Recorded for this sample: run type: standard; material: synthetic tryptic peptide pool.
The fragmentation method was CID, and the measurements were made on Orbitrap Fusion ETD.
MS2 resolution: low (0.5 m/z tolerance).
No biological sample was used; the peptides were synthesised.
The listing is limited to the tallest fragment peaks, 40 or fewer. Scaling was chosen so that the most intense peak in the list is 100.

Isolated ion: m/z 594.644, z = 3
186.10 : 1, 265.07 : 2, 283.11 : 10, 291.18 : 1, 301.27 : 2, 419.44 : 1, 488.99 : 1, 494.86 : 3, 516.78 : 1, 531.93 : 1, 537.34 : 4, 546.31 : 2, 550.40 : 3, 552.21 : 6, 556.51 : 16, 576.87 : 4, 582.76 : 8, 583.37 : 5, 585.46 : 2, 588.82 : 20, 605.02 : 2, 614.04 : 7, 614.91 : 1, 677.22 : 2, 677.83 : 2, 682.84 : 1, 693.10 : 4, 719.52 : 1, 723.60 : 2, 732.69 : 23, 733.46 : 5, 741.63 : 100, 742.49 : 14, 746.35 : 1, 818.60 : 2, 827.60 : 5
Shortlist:
* DGKPGTPGPAGEKGNKGSK, probability 0.90
Mods: none
Monoisotopic mass: 1780.9068 Da
Matched intensity: 64%
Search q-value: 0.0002
Order taken from the database: D1-K3, G5-T6, P7-S18
Matched peaks: b3-H2O (283.11) | y16+++ (494.86) | prec-H2O+++ (588.82) | y13-H2O++ (605.02) | y13++ (614.04) | y15++ (693.10) | y16-H2O++ or y16-NH3++ (732.69) | y16++ (741.63) | b18++ (818.60)